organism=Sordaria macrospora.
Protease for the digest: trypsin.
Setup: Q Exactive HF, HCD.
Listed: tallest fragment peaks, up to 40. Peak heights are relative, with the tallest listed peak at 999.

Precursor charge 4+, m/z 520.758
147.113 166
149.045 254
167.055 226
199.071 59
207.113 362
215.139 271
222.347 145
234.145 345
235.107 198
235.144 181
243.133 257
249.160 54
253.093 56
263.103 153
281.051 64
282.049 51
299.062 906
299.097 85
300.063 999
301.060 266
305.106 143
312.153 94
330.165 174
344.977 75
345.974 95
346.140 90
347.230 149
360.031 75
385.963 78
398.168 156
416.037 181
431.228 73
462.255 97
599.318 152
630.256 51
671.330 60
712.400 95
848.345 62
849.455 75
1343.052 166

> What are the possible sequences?
LESFYVFDTEHLHDLSK
Certainty: high, 99%

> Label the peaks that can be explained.
ion	m/z
y1 +K	147.113
y2 +S	234.145
y3 +L	347.230
y4 +D	462.255
y5 +H	599.318
y6 +L	712.400
y7 +H	849.455
y11++	671.330
b2 +LE	243.133
b3 +S	330.165
b3-H2O	312.153
a2	215.139
internal SFY	398.168

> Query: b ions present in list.
b2 and b3.

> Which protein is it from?
C-8 sterol isomerase (SMACR_04431, A0A8S9A3E8), residues 58 to 74.